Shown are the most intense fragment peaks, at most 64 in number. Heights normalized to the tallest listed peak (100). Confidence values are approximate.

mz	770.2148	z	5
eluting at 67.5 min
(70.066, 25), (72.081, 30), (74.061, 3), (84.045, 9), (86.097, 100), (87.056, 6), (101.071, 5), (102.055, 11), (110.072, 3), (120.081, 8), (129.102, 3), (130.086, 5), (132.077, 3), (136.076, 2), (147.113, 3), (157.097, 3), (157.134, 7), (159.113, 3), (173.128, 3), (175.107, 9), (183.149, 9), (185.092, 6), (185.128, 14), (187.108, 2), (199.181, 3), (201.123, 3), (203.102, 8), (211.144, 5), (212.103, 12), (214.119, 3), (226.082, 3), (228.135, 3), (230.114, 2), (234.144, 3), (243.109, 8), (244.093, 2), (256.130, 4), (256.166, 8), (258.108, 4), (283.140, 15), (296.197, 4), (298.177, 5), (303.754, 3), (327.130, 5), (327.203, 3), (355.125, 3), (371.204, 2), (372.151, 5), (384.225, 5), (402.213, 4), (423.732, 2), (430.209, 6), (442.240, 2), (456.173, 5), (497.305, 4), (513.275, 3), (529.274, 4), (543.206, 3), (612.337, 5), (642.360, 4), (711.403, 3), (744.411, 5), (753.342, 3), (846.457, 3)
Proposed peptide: IAAAGLDVVNQEPISPDNELLSLPNAFVLPHVAAHSK (90%)
Modified residues: none; Calculated monoisotopic mass: 3846.0316 Da; Mass error: +1.6 ppm; Matched intensity: 88%; Bond coverage: 14 of 36; Observed mass: 3846.038 Da; Stretches of unproven order: I1-A2, V9-L23, P24-L29, P30-V32
Marked peaks: 147.113 is y1+ +K, 74.061 is y1++, 234.144 is y2+ +S, 371.204 is y3+ +H, 442.240 is y4+ +A, 513.275 is y5+ +A, 846.457 is y8+ +PHV, 423.732 is y8++, 744.411 is y14++, 185.128 is b2+ +IA, 256.166 is b3+ +A, 327.203 is b4+ +A, 384.225 is b5+ +G, 497.305 is b6+ +L, 612.337 is b7+ +D, 711.403 is b8+ +V, 129.102 is y1-H2O+, 130.086 is y1-NH3+, 157.134 is a2+, 157.097 is int SP-CO, 173.128 is int IS-CO, 183.149 is int PI-CO, 185.092 is int SP, 201.123 is int IS, 211.144 is int PI, 212.103 is int PN, 214.119 is int VN, 226.082 is int NE-H2O, 230.114 is int QE-CO, 243.109 is int NQ, 244.093 is int NE, 258.108 is int QE, 283.140 is int PNA, 298.177 is int PIS, 327.130 is int PDN, 372.151 is int NQE, 430.209 is int PNAF, 456.173 is int PDNE, 529.274 is int PNAFV, 642.360 is int PNAFVL, 70.066 is immonium P, 72.081 is immonium V, 84.045 is immonium E-H2O, 86.097 is immonium L/I, 87.056 is immonium N, 101.071 is immonium Q, 102.055 is immonium E, 110.072 is immonium H, 120.081 is immonium F

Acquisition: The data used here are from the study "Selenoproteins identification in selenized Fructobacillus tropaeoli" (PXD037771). Biological source: Fructobacillus tropaeoli. Conditions of this sample: strain: CRL 2034; material: cell-free extract; medium: MRSf; time: 24 h growth; extract: size-exclusion chromatography selenium peak fraction, trypsin digest. The protease used was trypsin. Instrument: Q Exactive HF, HCD.